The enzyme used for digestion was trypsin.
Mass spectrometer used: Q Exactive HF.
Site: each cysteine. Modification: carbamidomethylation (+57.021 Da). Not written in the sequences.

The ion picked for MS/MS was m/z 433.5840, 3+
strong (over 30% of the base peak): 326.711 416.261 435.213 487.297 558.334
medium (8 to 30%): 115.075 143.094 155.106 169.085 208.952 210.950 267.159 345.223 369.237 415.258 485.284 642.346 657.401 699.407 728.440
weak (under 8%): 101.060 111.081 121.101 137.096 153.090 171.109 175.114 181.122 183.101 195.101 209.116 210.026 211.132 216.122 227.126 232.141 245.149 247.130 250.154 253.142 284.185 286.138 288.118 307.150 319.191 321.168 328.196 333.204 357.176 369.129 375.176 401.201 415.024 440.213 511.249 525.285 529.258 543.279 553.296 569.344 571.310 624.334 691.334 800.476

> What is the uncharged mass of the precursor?
1297.730 Da. Working: subtract the proton mass 1.00728 from the m/z, then multiply by 3.

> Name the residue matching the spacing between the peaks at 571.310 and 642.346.
The peaks are 71.036 apart, matching alanine (A) with residue mass 71.037.

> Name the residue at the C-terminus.
Residue: arginine (R).

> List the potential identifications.
LTADVAAVAAALGR
Assignment confidence: secure
Next best: none close

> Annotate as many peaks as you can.
232.141: y2 | 286.138: internal ADV | 288.118: internal TAD | 328.196: y3-NH3 | 345.223: y3 | 357.176: internal ADVA | 401.201: b4 | 416.261: y4 | 487.297: y5 | 553.296: b6-H2O | 558.334: y6 | 571.310: b6 | 624.334: b7-H2O | 642.346: b7 | 657.401: y7 | 728.440: y8

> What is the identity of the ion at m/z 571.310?
The ion at m/z 571.310 is b6, corresponding to the first 6 residues (LTADVA), charge 1+.